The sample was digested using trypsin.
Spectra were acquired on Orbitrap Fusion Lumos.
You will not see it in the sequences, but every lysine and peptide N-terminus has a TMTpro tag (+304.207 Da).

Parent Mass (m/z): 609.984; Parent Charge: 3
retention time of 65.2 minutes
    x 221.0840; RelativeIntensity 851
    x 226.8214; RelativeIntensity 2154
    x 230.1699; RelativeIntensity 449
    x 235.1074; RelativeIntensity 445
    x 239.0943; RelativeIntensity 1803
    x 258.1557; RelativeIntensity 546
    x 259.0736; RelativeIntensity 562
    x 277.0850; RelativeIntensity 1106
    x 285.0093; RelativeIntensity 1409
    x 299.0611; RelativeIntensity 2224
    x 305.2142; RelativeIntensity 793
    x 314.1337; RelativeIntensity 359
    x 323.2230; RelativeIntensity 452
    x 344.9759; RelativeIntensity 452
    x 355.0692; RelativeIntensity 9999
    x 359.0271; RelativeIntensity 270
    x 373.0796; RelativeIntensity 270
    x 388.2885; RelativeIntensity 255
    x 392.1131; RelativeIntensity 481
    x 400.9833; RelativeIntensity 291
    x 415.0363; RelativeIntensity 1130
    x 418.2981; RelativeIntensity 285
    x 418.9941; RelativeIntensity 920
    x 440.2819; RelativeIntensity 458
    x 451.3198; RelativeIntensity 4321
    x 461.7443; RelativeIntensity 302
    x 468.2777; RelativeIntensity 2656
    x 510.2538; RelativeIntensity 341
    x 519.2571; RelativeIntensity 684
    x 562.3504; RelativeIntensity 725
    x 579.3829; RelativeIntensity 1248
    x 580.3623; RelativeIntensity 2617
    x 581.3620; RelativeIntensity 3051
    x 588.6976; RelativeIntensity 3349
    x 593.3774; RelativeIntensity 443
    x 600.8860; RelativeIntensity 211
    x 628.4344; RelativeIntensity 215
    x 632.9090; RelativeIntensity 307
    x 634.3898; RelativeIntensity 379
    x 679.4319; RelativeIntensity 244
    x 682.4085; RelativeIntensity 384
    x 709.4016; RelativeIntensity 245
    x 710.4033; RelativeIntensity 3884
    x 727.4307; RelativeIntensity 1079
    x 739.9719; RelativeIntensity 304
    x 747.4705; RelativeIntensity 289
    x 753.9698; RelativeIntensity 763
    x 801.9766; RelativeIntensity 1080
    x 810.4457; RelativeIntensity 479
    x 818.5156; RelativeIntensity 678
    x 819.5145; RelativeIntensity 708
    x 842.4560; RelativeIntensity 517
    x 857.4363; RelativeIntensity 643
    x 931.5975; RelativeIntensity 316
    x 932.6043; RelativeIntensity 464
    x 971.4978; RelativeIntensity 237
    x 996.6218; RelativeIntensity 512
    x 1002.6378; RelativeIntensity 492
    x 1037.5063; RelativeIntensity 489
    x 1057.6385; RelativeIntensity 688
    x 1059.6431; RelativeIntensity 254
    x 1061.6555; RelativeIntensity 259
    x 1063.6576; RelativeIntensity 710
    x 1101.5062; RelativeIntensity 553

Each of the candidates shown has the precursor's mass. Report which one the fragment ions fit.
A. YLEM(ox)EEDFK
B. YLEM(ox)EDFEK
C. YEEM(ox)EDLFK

B

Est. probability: 0.99
Peak annotations:
451.3198	y1
710.4033	b3
581.3620	b2
468.2777	b1
580.3623	y2
727.4307	y3
305.2142	tag ion
562.3504	y2-H2O
857.4363	b4
1101.5062	b6
842.4560	y4
1037.5063	b6-CH4SO
392.1131	internal M(ox)ED
440.2819	a1
682.4085	a3
971.4978	y5